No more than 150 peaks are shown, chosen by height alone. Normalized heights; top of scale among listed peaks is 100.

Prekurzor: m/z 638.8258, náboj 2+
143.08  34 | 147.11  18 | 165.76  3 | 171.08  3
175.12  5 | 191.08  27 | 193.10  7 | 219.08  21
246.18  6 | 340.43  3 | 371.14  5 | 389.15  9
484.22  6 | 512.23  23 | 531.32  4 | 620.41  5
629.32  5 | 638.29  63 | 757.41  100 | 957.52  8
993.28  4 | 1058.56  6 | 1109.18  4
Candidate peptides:
  SMTSLPEGIDVK: near certain
PTMs: none | Formula: C54H93N13O20S | Share of listed intensity explained: 59% | Bonds covered: 5 of 11 | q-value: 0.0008 | Source protein: TOG domain-containing protein (gcn-1, B3CJ34) | Position in protein: 455-466 | Organism: Caenorhabditis elegans | Neutral mass: 1275.637 Da
What each peak is:
147.11: y1
191.08: a2
219.08: b2
246.18: y2
389.15: b4-H2O
512.23: internal PEGID
757.41: y7
957.52: y9
1058.56: y10

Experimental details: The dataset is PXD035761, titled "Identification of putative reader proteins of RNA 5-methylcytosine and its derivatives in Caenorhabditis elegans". The sample was obtained from Caenorhabditis elegans. The sample: material: whole worm lysate, RNA bait pulldown; time: gravid adult; medium: NGM plates with E. coli HB101. Cleavage enzyme: trypsin. These spectra were measured on Q Exactive. Fragment peaks have been charge-reduced to 1+ wherever their charge could be determined.